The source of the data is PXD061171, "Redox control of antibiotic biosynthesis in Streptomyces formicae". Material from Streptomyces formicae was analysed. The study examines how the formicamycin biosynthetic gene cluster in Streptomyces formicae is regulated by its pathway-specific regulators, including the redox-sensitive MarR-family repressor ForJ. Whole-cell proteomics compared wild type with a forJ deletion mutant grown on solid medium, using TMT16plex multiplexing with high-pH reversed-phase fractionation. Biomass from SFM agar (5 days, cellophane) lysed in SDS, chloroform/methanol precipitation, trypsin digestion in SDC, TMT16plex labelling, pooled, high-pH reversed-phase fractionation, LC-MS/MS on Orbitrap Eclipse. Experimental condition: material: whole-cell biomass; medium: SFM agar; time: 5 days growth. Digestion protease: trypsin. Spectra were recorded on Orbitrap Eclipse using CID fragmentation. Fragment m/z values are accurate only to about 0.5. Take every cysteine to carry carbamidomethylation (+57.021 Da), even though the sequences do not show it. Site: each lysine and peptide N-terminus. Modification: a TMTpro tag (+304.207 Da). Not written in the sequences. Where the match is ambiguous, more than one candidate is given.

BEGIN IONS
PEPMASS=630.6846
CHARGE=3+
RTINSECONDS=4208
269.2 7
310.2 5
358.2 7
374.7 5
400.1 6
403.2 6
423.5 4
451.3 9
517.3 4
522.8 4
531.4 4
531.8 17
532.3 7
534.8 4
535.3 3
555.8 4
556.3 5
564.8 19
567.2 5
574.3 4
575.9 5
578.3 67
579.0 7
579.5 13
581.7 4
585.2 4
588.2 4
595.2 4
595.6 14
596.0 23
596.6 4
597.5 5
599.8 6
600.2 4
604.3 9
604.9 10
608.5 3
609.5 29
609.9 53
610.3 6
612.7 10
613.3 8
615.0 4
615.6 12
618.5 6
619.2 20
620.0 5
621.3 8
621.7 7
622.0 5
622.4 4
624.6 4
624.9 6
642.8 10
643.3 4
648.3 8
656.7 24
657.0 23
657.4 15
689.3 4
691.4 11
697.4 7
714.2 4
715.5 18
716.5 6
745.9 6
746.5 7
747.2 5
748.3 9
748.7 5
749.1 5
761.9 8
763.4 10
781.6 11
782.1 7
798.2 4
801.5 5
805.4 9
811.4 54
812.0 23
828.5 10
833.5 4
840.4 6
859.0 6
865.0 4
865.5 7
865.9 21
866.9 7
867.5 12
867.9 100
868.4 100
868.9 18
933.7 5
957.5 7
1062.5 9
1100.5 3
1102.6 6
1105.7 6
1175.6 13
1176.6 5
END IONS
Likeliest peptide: ASDLGGQELHPLVLH [99%]
Modified residues: only the fixed ones | Theoretical neutral mass: 1889.0332 Da | Bonds covered: 8 of 14 | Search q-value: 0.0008 | Taxon: Streptomyces formicae | Precursor neutral mass: 1889.032 Da
Annotation: y2 (269.2) | b8²⁺ (531.8) | y5 or b3 (578.3) | y12²⁺ or b10²⁺ (656.7) | b4 (691.4) | y6 (715.5) | y6 iso1 (716.5) | b5 (748.3) | b6 (805.4) | b13²⁺ (811.4) | y7 (828.5) | b14²⁺ (868.4) | y8 (957.5) | b8 (1062.5) | b9 (1175.6) | b9 iso1 (1176.6)